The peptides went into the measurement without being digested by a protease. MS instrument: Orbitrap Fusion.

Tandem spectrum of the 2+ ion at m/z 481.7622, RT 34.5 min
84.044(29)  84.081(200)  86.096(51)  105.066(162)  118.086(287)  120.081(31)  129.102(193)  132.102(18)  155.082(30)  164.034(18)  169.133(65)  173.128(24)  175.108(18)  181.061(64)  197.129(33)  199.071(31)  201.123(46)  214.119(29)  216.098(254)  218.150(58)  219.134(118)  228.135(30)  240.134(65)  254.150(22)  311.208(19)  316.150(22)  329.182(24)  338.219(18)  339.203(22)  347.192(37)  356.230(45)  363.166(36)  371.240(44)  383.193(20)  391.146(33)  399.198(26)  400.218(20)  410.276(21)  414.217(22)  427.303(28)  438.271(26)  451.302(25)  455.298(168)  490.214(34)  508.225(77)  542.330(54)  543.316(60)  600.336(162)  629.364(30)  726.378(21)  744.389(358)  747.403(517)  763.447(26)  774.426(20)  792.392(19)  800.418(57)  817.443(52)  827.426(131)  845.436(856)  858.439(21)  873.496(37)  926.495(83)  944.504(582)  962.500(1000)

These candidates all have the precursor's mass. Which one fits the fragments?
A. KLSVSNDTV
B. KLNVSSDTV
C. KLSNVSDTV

B: KLNVSSDTV. b and y ions matched in the spectrum: 5 for A, 9 for B and 6 for C.

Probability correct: 99%
Labelled peaks: 84.08 imm K-NH3, 86.10 imm L/I, 118.09 y1, 201.12 y2-H2O, 219.13 y2, 316.15 y3-H2O, 338.22 b3-H2O, 339.20 b3-NH3, 356.23 b3, 391.15 int(SSDT), 414.22 b8-H2O++, 427.30 a4, 438.27 b4-NH3, 455.30 b4, 490.21 y5-H2O, 508.23 y5, 542.33 b5, 629.36 b6, 726.38 b7-H2O, 744.39 b7, 817.44 a8, 827.43 b8-H2O, 845.44 b8